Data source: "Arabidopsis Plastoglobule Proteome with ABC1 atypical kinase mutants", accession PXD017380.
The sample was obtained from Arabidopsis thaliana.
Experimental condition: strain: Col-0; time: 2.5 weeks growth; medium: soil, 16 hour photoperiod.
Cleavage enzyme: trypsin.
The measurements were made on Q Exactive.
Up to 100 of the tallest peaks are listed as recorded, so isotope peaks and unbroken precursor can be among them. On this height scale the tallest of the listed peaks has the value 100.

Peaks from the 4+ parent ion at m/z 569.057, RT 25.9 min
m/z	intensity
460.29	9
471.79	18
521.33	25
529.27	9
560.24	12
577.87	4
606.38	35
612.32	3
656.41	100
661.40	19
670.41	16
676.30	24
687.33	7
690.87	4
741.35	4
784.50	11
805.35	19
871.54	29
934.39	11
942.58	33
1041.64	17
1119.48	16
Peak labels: 460.29 y(4) | 471.79 y(9)++ | 521.33 y(10)++ | 529.27 b(5) | 560.24 b(10)++ | 577.87 y(11)++ | 606.38 y(12)++ | 656.41 y(6) | 661.40 y(13)-H2O++ | 670.41 y(13)++ | 676.30 b(6) | 741.35 b(7)-CH4SO | 784.50 y(7) | 805.35 b(7) | 871.54 y(8) | 934.39 b(8) | 942.58 y(9) | 1041.64 y(10) | 1119.48 b(10)
Match: AARETM(+15.99)EEQGLVASKPVAITR
ID confidence: high
Mods: oxidation on M6
Calculated mass: 2272.1845 Da
Share of listed intensity explained: 96%